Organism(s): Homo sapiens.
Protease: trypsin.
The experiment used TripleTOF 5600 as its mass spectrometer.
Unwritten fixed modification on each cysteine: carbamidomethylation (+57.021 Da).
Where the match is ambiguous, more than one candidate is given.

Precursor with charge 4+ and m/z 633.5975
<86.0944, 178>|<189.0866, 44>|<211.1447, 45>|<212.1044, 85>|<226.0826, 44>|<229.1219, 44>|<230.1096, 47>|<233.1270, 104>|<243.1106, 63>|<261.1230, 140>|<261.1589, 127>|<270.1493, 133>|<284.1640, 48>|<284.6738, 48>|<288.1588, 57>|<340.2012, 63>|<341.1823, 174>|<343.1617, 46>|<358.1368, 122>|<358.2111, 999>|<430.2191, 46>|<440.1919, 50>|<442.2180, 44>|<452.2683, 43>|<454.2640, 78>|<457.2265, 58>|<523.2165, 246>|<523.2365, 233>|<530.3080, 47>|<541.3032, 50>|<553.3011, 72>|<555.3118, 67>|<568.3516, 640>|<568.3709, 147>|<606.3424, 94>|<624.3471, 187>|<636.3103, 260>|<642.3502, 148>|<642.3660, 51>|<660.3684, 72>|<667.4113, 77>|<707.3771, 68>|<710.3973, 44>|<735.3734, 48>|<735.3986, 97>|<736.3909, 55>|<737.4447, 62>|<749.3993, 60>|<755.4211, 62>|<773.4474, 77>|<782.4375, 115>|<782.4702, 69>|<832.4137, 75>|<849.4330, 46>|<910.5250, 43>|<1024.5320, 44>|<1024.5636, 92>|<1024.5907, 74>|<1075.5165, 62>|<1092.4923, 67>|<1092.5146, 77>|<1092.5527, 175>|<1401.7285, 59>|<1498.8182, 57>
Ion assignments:
mz,ion
261.1589,y2
358.2111,y3
568.3516,y5
284.6738,y5 2+
667.4113,y6
782.4375,y7
910.5250,y8
1024.5320,y9
1498.8182,y13
189.0866,b2
288.1588,b3
660.3684,b7
773.4474,b8
340.2012,y3-H2O
341.1823,y3-NH3
454.2640,y4-NH3
553.3011,y10-H2O 2+
270.1493,b3-H2O
642.3502,b7-H2O
755.4211,b8-H2O
211.1447,int LP
212.1044,int PN
229.1219,int DL
233.1270,int PY-CO
243.1106,int NQ
261.1230,int PY
343.1617,int QDV
358.1368,int NQD
523.2165,int PYFD
636.3103,int PYFDL
735.3734,int PYFDLV
86.0944,imm. L/I
Possible sequences:
  TSVLSTALPYFDLVNQDVPIPNK (prob. 0.99)
Modified residues: none
Elemental formula: C116H183N27O36
Theoretical neutral mass: 2530.3319 Da
Error: +11.4 ppm
Matched intensity: 65%
Cleavages seen: 12 of 22
Protein's organism: Homo sapiens
Stretches of unproven order: T1-S2, L4-A7, P9-Y10, F11-V14, P19-I20, N22-K23